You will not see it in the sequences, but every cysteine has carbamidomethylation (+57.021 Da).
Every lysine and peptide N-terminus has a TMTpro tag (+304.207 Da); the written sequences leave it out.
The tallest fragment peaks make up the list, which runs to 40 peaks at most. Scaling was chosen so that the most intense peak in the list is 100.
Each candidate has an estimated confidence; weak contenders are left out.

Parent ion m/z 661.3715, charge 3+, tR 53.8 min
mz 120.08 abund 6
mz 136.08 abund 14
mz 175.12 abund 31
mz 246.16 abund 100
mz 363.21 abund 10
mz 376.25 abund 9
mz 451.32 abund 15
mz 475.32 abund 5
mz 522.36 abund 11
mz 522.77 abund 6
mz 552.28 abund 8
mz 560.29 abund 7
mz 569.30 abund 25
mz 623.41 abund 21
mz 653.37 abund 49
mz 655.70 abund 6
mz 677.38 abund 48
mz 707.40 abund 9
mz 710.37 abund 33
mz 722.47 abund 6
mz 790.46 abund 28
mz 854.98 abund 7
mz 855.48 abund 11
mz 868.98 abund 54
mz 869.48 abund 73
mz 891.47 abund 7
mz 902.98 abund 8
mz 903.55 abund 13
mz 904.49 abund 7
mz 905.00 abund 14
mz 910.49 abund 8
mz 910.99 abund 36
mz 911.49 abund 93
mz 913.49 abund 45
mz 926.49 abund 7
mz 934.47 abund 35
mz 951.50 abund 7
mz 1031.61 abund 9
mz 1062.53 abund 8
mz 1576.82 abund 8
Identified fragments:
175.12 y1 +R
246.16 y2 +A
569.30 y5 +PPE
363.21 y6²⁺ +R
951.50 y8 +PE
653.37 y11²⁺ +LLQ
376.25 b1 +A
475.32 b2 +V
677.38 b4 +SD
790.46 b5 +L
903.55 b6 +L
1031.61 b7 +Q
707.40 b10²⁺ +PER
868.98 b13²⁺ +PPE
904.49 b14²⁺ +A
552.28 y5-NH3
934.47 y8-NH3
1062.53 y9-NH3
655.70 p-NH3³⁺
869.48 b13²⁺ 13C
905.00 b14²⁺ 13C
ID: AVSDLLQPERPPEAR
Confidence: 0.99
PTMs: only the fixed ones
Chemical formula: C80[13C]7H145N23[15N]2O27
Monoisotopic mass: 1981.0917 Da
Matched intensity: 61%
Backbone bonds with an ion: 10 of 14
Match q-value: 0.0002
Taxon: Mus musculus
Neutral mass: 1981.093 Da

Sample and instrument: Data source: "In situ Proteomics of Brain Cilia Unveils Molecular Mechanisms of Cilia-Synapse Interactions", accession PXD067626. Sample: Mus musculus. The sample: extract: streptavidin-enriched biotinylated proteins; fraction: fraction 5. The proteins were cleaved with trypsin. Ion dissociation was performed by HCD.